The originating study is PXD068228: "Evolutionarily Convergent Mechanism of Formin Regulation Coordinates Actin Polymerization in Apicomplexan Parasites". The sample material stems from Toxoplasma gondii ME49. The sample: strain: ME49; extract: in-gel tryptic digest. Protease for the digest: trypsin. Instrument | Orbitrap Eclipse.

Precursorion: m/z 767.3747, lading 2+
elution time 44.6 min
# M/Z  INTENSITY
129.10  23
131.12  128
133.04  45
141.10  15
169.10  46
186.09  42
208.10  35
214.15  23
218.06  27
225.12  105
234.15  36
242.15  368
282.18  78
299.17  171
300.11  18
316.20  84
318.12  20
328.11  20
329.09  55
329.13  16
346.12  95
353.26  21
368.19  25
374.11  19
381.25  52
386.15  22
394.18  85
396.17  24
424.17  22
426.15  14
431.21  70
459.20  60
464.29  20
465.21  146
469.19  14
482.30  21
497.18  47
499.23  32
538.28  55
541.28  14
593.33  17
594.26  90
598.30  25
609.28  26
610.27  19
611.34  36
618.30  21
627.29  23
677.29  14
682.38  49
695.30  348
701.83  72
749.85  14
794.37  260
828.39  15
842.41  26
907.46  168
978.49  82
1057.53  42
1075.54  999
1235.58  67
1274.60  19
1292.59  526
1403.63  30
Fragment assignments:
* 234.15 = y2 +SK
* 394.18 = y3 +C[+57.0215]
* 465.21 = y4 +A
* 594.26 = y5 +E
* 695.30 = y6 +T
* 794.37 = y7 +V
* 907.46 = y8 +L
* 978.49 = y9 +A
* 1075.54 = y10 +P
* 538.28 = y10^2
* 1235.58 = y11 +C[+57.0215]
* 618.30 = y11^2
* 1292.59 = y12 +G
* 242.15 = b2 +IQ
* 299.17 = b3 +G
* 459.20 = b4 +C[+57.0215]
* 627.29 = b6 +PA
* 129.10 = y1-H2O
* 677.29 = y6-H2O
* 1057.53 = y10-H2O
* 1274.60 = y12-H2O
* 1403.63 = y13-NH3
* 701.83 = y13-H2O^2
* 225.12 = b2-NH3
* 609.28 = b6-H2O
* 610.27 = b6-NH3
* 214.15 = a2
* 431.21 = a4
* 141.10 = internal PA-CO
* 169.10 = internal PA
* 186.09 = internal QG
* 218.06 = internal GC[+57.0215]
* 282.18 = internal PAL
* 329.13 = internal C[+57.0215]PA
* 346.12 = internal QGC[+57.0215]
* 381.25 = internal PALV
* 386.15 = internal GC[+57.0215]PA
* 482.30 = internal PALVT
* 611.34 = internal PALVTE
* 133.04 = Imm-C(cam)
Peptide: IQGC[+57.0215]PALVTEAC[+57.0215]SK (99%)
PTMs: carbamidomethylation on C4 and carbamidomethylation on C12 | Chemical formula: C63H108N18O22S2 | Matched intensity: 85% | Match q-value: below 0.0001 | Source protein: Anonymous antigen-1, putative (TGME49_312630, S8ERI9) | Precursor neutral mass: 1532.735 Da | Residues whose order the peaks leave open: I1-Q2, S13-K14